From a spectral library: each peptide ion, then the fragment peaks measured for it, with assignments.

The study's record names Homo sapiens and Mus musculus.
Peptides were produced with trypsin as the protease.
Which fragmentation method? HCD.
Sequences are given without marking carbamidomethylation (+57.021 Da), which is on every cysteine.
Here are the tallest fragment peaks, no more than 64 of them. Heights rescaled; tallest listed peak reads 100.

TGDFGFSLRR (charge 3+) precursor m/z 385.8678
441.750 100 (y7(2+));
120.081 86 (immonium F);
173.128 77 (int(SL-28));
527.773 76 (y9(2+));
185.164 50;
213.160 42;
499.262 35 (y8(2+));
143.118 33;
175.119 33 (y1);
155.118 31;
159.076 27 (b2);
129.102 24;
718.400 22 (y6-17);
131.081 21 (a2);
240.134 19;
701.458 17;
416.259 16;
368.216 16 (y6(2+));
588.309 15;
235.107 15 (int(FS));
253.226 14;
531.281 13;
147.113 13;
322.188 12;
286.141 12;
514.308 12 (y4-17);
356.192 12;
284.682 11;
300.192 10;
570.300 10;
171.113 9;
112.087 9 (immonium R-17);
187.072 9;
113.071 8;
246.156 8;
201.123 8 (int(SL));
136.076 7;
661.380 7 (y5-17);
281.222 7;
588.384 7;
130.086 7;
110.071 6;
177.102 6 (int(FG-28));
184.133 6;
518.770 6 (y9-18(2+));
274.104 6 (b3);
367.267 6;
123.117 5;
205.097 5 (int(FG));
141.066 5 (b2-18);
173.056 5 (int(GD));
735.425 5 (y6);
548.251 5;
800.528 5;
598.295 5;
339.705 5 (y5(2+));
202.107 5;
275.207 5;
115.086 4;
437.212 4;
671.313 4;
140.143 4;
320.122 4 (int(GDF));
183.113 4 (int(SL-18))
Est. probability: 99%

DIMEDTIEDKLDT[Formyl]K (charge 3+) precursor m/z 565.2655
201.123 100 (a2);
110.071 21;
129.102 19 (y1-18);
876.431 17 (y7);
733.340 16 (y12(2+));
229.118 14 (b2);
233.095 11 (int(ME-28));
660.339 11;
1205.590 11 (y10);
251.150 10;
147.113 10 (y1);
258.145 10 (y2-18);
276.155 9 (y2);
667.818 8 (y11(2+));
223.155 8;
261.091 8 (int(ME));
603.300 8 (y10(2+));
747.391 8 (y6);
989.517 7 (y8);
120.081 6;
1190.530 6 (b10);
632.360 6 (y5);
130.086 6 (y1-17);
136.076 5;
721.883 5;
141.102 5;
1090.562 5 (y9);
658.810 5 (y11-18(2+));
156.102 5;
477.164 5 (int(MEDT));
261.155 4;
226.119 4;
183.113 4;
376.115 4 (int(MED));
159.091 4;
778.426 4;
504.268 4 (y4);
244.130 3 (int(DK));
245.076 3 (int(ED));
930.448 3;
217.082 3 (int(DT));
187.144 3 (int(TI-28));
545.783 3 (y9(2+));
716.884 3;
1334.627 3 (y11);
858.415 3 (y7-18);
188.074 3;
774.396 3;
595.818 3;
1059.484 3;
175.119 3;
459.153 3;
1182.607 3;
240.134 3;
391.182 2 (y3);
853.456 2;
713.366 2;
215.140 2 (int(TI));
717.376 2;
601.290 2;
1069.527 2;
724.338 2 (y12-18(2+));
130.065 2;
815.417 2
Est. probability: 90%

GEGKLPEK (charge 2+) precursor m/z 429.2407
129.102 100 (y1-18);
373.208 93 (y3);
159.076 92 (a2);
147.113 85 (y1);
671.405 79 (y6);
130.086 57 (y1-17);
141.066 52;
187.071 43 (b2);
486.289 38 (y4);
186.125 35 (int(GK));
336.209 32 (y6(2+));
485.271 30 (b5);
173.129 27;
391.724 24 (y7-18(2+));
657.354 23;
175.119 22;
227.102 18 (int(PE));
258.186 18;
260.197 17;
420.236 16 (prec-18(2+));
350.193 15;
596.308 14;
355.199 14 (y3-18);
276.155 13 (y2);
112.087 13;
598.307 12;
185.165 12;
199.108 12 (int(PE-28));
299.210 12;
467.257 11 (b5-18);
124.039 11;
372.187 11 (b4);
115.086 10;
258.146 10 (y2-18);
157.133 10;
653.398 10 (y6-18);
110.072 10;
337.188 9;
711.357 9;
200.140 9;
489.585 9;
525.307 9;
345.212 8;
456.203 8;
182.755 8;
528.258 7;
130.051 7
Est. probability: 99%